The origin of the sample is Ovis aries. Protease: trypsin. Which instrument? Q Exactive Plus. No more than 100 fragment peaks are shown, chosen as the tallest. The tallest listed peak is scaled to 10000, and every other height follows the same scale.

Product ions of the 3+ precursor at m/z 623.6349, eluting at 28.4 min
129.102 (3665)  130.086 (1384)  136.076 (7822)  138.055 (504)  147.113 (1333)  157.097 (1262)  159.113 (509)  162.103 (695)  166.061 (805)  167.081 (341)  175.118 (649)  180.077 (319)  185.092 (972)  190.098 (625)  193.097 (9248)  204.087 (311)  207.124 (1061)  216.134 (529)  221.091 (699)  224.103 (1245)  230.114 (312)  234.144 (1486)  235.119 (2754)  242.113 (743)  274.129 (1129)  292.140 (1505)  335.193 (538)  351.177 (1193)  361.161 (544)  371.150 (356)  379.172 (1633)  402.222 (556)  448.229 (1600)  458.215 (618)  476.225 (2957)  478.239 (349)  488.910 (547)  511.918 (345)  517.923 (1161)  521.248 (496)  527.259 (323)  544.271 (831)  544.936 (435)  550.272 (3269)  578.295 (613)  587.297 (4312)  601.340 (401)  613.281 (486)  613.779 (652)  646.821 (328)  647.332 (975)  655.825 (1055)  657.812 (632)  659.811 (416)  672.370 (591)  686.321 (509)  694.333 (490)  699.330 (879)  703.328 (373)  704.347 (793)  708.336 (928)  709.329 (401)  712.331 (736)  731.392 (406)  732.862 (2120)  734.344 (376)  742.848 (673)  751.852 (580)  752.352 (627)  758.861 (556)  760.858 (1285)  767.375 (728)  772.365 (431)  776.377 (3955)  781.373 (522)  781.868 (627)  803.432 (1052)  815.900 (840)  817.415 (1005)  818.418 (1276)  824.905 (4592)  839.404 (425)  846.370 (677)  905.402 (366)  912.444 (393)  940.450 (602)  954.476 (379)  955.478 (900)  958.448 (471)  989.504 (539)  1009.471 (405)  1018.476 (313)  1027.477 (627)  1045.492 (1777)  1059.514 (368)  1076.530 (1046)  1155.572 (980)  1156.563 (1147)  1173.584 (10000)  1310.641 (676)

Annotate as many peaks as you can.
147.11: y1+, 234.14: y2+, 335.19: y3+, 647.33: y7+, 803.43: y8+, 402.22: y8++, 989.50: y10+, 1076.53: y11+, 1173.58: y12+, 587.30: y12++, 1310.64: y13+, 655.83: y13++, 704.35: y14++, 732.86: y15++, 776.38: y16++, 517.92: y16+++, 824.91: y17++, 550.27: y17+++, 221.09: b2+, 129.10: y1-H2O+, 130.09: y1-NH3+, 216.13: y2-H2O+, 1059.51: y11-NH3+, 1155.57: y12-H2O+, 1156.56: y12-NH3+, 578.30: y12-H2O++, 646.82: y13-H2O++, 767.38: y16-H2O++, 815.90: y17-H2O++, 193.10: a2+, 157.10: PS-CO internal, 167.08: PS-H2O internal, 185.09: PS internal, 207.12: PH-CO internal, 224.10: PSG-H2O internal, 235.12: PH internal, 242.11: PSG internal, 292.14: GPH internal, 379.17: SGPH internal, 476.23: PSGPH internal, 527.26: PSADR internal, 136.08: imm. Y

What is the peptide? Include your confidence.
* GYPSGPHPSADRGPSATSK: 99%